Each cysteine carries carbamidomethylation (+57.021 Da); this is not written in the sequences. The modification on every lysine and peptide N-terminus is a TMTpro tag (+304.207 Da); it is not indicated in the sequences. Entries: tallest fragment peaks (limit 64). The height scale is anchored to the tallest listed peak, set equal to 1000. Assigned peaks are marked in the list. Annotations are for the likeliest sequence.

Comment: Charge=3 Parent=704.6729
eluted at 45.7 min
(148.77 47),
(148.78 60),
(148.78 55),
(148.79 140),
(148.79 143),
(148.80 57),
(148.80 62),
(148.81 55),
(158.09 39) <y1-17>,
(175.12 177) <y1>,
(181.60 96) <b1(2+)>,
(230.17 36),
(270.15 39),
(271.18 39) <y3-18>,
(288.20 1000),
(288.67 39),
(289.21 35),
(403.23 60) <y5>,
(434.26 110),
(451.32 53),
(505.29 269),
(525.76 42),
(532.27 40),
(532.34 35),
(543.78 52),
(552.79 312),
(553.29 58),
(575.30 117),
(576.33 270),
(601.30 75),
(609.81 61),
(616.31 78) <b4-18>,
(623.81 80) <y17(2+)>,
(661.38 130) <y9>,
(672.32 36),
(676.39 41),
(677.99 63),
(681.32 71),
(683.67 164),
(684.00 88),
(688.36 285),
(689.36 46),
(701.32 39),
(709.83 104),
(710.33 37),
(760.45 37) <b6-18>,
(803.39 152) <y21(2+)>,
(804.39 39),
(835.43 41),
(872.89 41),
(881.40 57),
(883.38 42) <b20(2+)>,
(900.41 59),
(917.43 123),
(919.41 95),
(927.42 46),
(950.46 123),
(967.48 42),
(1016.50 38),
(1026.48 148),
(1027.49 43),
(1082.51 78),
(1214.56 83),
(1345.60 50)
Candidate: GSGQGSSGGGGGGSRGSGGGGGGR via the M+1 peak [65%] or another sequence or form [35%]
Measured neutral mass: 2110.997 Da (M+1 peak)

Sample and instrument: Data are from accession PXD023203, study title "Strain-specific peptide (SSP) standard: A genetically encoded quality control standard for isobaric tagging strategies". Sample: Mus musculus. The sample: material: liver; mixed channels: liver from 8 mouse strains (129S1/SvImJ, A/J, C57BL/6J, CAST/EiJ, NOD/ShiLtJ, NZO/HlLtJ, PWK/PhJ, WSB/EiJ). Cleaved with trypsin. The spectra come from Orbitrap Eclipse, and fragmentation was by HCD. Expect fragment mass errors of up to 0.5 m/z.